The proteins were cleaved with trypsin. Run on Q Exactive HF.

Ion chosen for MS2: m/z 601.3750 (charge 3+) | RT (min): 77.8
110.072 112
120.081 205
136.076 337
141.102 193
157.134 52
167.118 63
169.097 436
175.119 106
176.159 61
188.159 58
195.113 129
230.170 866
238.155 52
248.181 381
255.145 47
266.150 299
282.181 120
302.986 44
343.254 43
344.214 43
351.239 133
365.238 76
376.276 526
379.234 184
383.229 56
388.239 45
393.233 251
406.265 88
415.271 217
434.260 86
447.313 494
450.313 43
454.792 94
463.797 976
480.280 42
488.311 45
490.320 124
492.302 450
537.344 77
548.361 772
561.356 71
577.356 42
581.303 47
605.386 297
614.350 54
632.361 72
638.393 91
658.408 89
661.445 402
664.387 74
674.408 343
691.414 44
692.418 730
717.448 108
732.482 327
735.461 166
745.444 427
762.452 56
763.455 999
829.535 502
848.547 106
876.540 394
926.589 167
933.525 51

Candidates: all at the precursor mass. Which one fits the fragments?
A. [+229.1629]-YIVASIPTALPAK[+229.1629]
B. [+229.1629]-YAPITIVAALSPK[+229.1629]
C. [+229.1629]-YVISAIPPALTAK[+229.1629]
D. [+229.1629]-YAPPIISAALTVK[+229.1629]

C fits best.

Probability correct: 99%
Explained peaks:
* 136.08 = Y immonium
* 141.10 = int(PA-CO)
* 167.12 = int(PP-CO)
* 169.10 = int(PA)
* 195.11 = int(PP)
* 230.17 = cleaved tag
* 266.15 = int(PPA)
* 282.18 = int(AIP)
* 365.24 = a1
* 376.28 = y1
* 379.23 = int(AIPP)
* 383.23 = int(PALT)
* 393.23 = b1
* 406.27 = y6-H2O++
* 415.27 = y6++
* 447.31 = y2
* 454.79 = y7-H2O++
* 463.80 = y7++
* 480.28 = int(PPALT)
* 492.30 = b2
* 548.36 = y3
* 605.39 = b3
* 661.45 = y4
* 674.41 = b4-H2O
* 692.42 = b4
* 732.48 = y5
* 735.46 = a5
* 745.44 = b5-H2O
* 763.46 = b5
* 829.54 = y6
* 848.55 = a6
* 876.54 = b6
* 926.59 = y7